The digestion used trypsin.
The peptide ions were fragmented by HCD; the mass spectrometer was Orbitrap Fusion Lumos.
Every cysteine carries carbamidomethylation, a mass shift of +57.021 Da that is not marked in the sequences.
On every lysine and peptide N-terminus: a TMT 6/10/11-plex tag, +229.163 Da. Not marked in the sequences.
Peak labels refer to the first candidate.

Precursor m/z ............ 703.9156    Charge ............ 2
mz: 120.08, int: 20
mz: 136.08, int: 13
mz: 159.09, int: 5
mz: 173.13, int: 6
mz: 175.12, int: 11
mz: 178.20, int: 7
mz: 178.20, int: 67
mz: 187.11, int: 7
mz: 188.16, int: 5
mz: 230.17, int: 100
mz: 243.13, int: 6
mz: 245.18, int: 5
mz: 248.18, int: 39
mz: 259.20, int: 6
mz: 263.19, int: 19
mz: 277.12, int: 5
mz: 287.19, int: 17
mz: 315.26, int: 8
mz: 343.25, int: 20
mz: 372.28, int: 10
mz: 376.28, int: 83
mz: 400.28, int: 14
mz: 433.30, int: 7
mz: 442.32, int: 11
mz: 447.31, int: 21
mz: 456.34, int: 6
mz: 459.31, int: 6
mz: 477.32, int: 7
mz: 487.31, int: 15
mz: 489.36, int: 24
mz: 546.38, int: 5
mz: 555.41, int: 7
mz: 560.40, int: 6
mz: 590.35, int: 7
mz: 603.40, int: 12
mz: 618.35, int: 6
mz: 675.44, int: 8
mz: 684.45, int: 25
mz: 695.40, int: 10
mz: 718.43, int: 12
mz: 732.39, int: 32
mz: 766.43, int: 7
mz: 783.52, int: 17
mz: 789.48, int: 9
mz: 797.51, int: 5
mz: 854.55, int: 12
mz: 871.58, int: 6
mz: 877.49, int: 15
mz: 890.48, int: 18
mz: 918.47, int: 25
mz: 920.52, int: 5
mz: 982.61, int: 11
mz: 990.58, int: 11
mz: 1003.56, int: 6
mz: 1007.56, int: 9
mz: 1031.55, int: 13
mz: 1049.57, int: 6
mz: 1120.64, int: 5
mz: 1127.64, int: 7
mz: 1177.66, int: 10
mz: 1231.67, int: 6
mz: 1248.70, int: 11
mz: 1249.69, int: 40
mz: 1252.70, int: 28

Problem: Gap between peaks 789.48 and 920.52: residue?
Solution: The peaks are 131.04 apart, matching methionine (M) with residue mass 131.04.

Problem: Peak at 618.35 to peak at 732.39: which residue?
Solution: With a residue mass of 114.04, asparagine (N) matches the gap of 114.04.

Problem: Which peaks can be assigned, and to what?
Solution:
  159.09 imm(W)
  230.17 whole tag
  259.20 a1
  287.19 b1
  372.28 a2
  376.28 y1
  400.28 b2
  459.31 a3
  487.31 b3
  489.36 y2
  590.35 a4
  618.35 b4
  675.44 y3
  695.40 prec-NH3++
  732.39 b5
  789.48 y4
  890.48 a6
  918.47 b6
  920.52 y5
  1003.56 a7
  1007.56 y6
  1031.55 b7
  1120.64 y7

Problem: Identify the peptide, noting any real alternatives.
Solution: {"GLSMNWLK": "99%"}